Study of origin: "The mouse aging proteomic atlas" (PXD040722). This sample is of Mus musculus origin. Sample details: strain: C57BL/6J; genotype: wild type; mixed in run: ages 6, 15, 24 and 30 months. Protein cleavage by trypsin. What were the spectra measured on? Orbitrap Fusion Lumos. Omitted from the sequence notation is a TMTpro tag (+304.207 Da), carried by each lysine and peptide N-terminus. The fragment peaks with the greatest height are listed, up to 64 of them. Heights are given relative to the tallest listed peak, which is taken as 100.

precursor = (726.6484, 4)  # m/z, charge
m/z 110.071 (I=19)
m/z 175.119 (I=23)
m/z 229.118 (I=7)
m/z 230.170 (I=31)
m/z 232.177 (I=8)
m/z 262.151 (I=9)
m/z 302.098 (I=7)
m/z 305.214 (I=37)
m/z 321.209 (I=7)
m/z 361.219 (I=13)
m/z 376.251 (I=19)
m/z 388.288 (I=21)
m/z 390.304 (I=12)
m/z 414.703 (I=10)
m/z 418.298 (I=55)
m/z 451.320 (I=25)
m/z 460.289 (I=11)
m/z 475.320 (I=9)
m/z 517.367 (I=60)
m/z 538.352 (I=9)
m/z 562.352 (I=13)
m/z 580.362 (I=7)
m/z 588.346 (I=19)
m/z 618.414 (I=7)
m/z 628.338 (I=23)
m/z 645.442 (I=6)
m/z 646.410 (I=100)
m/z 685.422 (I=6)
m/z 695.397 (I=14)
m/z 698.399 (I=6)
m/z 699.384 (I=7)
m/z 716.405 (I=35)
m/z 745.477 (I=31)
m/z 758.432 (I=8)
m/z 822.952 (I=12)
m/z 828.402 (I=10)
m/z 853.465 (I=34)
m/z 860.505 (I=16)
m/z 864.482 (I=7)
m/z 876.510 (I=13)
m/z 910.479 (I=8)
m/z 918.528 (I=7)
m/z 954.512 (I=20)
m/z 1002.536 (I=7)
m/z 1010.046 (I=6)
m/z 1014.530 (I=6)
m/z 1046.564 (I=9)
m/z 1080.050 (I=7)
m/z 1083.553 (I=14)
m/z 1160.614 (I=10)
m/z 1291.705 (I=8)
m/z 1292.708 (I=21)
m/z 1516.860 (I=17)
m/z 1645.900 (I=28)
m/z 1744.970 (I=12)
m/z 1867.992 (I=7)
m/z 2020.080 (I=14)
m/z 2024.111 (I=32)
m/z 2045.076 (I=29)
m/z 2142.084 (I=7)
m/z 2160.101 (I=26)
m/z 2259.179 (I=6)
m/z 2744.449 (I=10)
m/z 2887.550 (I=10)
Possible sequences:
  LVEVN(+0.98)GENVEKETHQQVVSR 0.99
Mass error: -0.0 ppm; Matched intensity: 56%; Cleavages seen: 18 of 19; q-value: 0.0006; Observed mass: 2902.564 Da; Order not shown by the fragments: G6-E7
What each peak is: {"646.410": "b3", "517.367": "b2", "418.298": "b1", "305.214": "whole tag", "716.405": "y6", "853.465": "y7", "745.477": "b4", "175.119": "y1", "954.512": "y8", "110.071": "immonium H", "588.346": "y5", "860.505": "b5", "1083.553": "y9", "361.219": "y3", "562.352": "int EK", "822.952": "y11²⁺", "390.304": "a1", "460.289": "y4", "1160.614": "b8", "1046.564": "b7", "262.151": "y2", "758.432": "y10²⁺", "618.414": "a3", "699.384": "y6-NH3", "302.098": "int N(+0.98)GE", "2142.084": "y16-NH3", "1080.050": "y16²⁺", "229.118": "int VE", "698.399": "y6-H2O"}